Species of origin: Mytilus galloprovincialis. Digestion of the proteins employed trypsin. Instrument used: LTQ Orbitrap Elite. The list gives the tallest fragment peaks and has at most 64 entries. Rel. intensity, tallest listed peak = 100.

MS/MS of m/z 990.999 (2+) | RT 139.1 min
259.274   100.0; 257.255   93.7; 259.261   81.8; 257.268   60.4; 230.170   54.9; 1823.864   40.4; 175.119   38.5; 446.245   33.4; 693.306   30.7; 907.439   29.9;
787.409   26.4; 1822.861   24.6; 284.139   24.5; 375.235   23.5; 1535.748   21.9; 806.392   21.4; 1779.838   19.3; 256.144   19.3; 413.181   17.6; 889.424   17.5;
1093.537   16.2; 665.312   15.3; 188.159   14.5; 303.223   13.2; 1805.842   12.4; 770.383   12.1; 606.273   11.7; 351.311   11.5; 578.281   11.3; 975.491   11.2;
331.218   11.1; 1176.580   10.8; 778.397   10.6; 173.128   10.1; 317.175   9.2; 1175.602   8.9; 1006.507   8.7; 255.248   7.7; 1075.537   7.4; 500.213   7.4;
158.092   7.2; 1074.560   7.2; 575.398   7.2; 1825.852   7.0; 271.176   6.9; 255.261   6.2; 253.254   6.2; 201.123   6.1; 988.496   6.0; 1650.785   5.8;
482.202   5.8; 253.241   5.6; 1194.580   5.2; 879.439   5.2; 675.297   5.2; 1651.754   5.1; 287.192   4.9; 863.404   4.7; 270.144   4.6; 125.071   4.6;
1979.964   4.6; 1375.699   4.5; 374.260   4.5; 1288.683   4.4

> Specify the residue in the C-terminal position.
R, arginine.

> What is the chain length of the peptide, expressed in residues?
The peptide has 15 residues.

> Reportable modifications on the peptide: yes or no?
Yes, it is modified: a TMT 6/10/11-plex tag on the N-terminus and carbamidomethylation on C3.

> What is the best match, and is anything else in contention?
[+229.1629]-TDC[+57.0215]SLTVSTPWESLR, almost certain

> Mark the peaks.
158.092 (y1-NH3+), 175.119 (y1+), 230.170 (intact tag), 271.176 (y2-NH3+), 303.223 (a1+), 331.218 (b1+), 375.235 (y3+), 413.181 (internal-PWE), 446.245 (b2+), 500.213 (internal-PWES), 578.281 (a3+), 606.273 (b3+), 665.312 (a4+), 675.297 (b4-H2O+), 693.306 (b4+), 770.383 (y6-NH3+), 778.397 (a5+), 787.409 (y6+), 806.392 (b5+), 879.439 (a6+), 889.424 (b6-H2O+), 907.439 (b6+), 975.491 (y8+), 988.496 (b7-H2O+), 1006.507 (b7+), 1074.560 (y9+), 1075.537 (b8-H2O+), 1093.537 (b8+), 1175.602 (y10+), 1176.580 (b9-H2O+), 1194.580 (b9+), 1288.683 (y11+), 1535.748 (y13+), 1650.785 (y14+)